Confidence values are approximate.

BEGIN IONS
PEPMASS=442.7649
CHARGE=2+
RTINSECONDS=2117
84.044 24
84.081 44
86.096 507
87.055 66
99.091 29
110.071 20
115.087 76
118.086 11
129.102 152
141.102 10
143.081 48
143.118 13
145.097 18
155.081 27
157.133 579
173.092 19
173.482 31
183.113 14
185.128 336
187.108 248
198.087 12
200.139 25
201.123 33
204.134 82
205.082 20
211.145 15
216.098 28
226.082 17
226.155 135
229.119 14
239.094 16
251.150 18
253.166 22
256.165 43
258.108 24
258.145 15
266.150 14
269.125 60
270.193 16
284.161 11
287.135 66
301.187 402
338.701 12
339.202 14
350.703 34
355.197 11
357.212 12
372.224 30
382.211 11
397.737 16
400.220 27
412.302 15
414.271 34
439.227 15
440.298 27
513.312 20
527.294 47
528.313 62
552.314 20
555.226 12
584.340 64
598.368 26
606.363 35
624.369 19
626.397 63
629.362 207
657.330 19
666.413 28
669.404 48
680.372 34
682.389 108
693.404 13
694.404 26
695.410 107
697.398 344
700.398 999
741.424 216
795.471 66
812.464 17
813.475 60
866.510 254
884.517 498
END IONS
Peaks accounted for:
- 84.081: immonium K-NH3
- 86.096: immonium L/I
- 87.055: immonium N
- 145.097: int(AT-CO)
- 155.081: int(AT-H2O)
- 157.133: a(2)
- 173.092: int(AT)
- 185.128: b(2)
- 187.108: y(2)-NH3
- 198.087: int(TN-H2O)
- 204.134: y(2)
- 211.145: int(IP)
- 216.098: int(TN)
- 226.155: int(PK)
- 256.165: b(3)
- 269.125: int(ATN-H2O)
- 284.161: y(3)-NH3
- 287.135: int(ATN)
- 301.187: y(3)
- 339.202: b(4)-H2O
- 350.703: y(7) 2+
- 357.212: b(4)
- 400.220: int(LATN)
- 414.271: y(4)
- 528.313: y(5)
- 584.340: b(6)
- 629.362: y(6)
- 682.389: y(7)-H2O
- 700.398: y(7)
- 795.471: y(8)-H2O
- 813.475: y(8)
- 884.517: p
Peptide candidates:
#1 ALATNIPKG (very high, 99%)
PTMs: none
Formula: C39H69N11O12
Monoisotopic mass: 883.5127 Da
Precursor mass error: +2.9 ppm
Intensity explained: 69%
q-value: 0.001
Species: Homo sapiens
Residues the ladder does not order: K8-G9
Further peaks fit a co-eluting peptide: AADIRVAPA, 2+, precursor 442.25. Ions: b(2) 143.081, b(3) 258.108, y(3) 258.145, y(5) 513.312, b(5) 527.294, y(6) 626.397, b(7) 697.398, y(7) 741.424, y(8) 812.464

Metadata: Organism of origin: Homo sapiens. The peptides were measured without protease digestion. Acquisition was done on Orbitrap Fusion.